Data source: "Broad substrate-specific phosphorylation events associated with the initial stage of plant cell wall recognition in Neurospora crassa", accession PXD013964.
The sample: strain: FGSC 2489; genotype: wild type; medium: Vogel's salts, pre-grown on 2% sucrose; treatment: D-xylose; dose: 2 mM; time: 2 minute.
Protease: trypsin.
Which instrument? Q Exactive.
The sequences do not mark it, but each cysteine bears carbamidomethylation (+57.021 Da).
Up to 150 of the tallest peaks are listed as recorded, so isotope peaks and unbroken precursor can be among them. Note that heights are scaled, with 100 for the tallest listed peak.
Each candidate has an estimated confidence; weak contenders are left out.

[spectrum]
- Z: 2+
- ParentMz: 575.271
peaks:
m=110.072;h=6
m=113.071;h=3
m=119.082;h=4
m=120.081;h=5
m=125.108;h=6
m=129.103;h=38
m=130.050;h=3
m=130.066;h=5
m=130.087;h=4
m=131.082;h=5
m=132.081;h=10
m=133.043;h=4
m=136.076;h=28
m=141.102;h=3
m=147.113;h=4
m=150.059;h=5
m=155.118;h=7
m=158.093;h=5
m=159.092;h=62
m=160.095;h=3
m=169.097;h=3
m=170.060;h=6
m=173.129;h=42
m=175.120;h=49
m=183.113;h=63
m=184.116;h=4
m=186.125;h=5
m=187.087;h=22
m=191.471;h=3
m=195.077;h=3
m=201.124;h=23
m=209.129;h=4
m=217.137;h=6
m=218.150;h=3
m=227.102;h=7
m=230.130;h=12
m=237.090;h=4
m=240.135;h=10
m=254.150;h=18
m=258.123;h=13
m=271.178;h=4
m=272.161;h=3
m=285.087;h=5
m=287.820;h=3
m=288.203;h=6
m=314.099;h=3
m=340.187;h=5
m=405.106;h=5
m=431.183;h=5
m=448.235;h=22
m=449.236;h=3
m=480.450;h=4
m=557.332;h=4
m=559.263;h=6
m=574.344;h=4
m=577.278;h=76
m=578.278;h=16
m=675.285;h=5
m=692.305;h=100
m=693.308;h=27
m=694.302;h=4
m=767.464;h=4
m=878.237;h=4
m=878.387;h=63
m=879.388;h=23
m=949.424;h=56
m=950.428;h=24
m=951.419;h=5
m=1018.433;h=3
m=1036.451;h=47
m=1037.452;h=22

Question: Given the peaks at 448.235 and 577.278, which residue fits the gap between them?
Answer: Taking the difference yields 129.043, in agreement with glutamate (E), residue mass 129.043.

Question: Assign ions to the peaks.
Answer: 175.120 = y(1), 288.203 = y(2), 448.235 = y(3), 577.278 = y(4), 692.305 = y(5), 878.387 = y(6), 949.424 = y(7), 1036.451 = y(8), 201.124 = b(2), 272.161 = b(3), 158.093 = y(1)-NH3, 271.178 = y(2)-NH3, 559.263 = y(4)-H2O, 675.285 = y(5)-NH3, 431.183 = y(6)-NH3 2+, 183.113 = b(2)-H2O, 254.150 = b(3)-H2O, 173.129 = a(2), 230.130 = AW-CO internal, 258.123 = AW internal, 405.106 = DEC internal, 133.043 = C(cam) immonium, 159.092 = W immonium, 160.095 = W immonium isotope, 184.116 = b(2)-H2O isotope, 449.236 = y(3) isotope, 578.278 = y(4) isotope, 693.308 = y(5) isotope, 879.388 = y(6) isotope, 950.428 = y(7) isotope, 1037.452 = y(8) isotope

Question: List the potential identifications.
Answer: LSAWDECIR 99%

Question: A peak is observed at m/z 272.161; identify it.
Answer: At m/z 272.161 the ion is b(3), which denotes the first 3 residues (LSA), charge 1+.

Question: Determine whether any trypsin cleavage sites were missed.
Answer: No.